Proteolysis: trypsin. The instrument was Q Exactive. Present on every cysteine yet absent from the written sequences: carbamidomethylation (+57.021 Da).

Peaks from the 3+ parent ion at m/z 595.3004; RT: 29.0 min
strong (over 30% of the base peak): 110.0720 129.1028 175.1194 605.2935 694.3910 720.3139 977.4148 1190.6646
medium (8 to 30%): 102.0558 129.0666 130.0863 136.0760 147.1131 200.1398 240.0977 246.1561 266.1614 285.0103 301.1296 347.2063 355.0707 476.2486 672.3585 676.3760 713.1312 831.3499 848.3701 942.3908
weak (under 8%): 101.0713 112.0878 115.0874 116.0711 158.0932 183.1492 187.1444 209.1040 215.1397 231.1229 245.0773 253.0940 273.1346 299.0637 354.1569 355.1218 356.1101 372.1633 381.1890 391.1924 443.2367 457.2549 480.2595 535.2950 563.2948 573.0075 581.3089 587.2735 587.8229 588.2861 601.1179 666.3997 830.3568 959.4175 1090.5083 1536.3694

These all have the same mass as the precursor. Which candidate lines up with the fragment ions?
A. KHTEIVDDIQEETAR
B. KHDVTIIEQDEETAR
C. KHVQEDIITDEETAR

It is B, KHDVTIIEQDEETAR. Matched b and y ions by option: 7 for A, 14 for B and 7 for C.

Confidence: 0.99
Fragment ions:
110.0720,immonium H
605.2935,y(5)
175.1194,y(1)
720.3139,y(6)
977.4148,y(8)
694.3910,b(6)
476.2486,y(4)
848.3701,y(7)
831.3499,y(7)-NH3
347.2063,y(3)
102.0558,immonium E
266.1614,b(2)
246.1561,y(2)
676.3760,b(6)-H2O
101.0713,immonium Q
959.4175,y(8)-H2O
381.1890,b(3)
215.1397,internal-TI
187.1444,internal-TI-CO
158.0932,y(1)-NH3
830.3568,y(7)-H2O
581.3089,b(5)
112.0878,immonium R-NH3
1090.5083,y(9)
563.2948,b(5)-H2O
480.2595,b(4)
245.0773,internal-DE
587.2735,y(5)-H2O
666.3997,a(6)
253.0940,internal-HD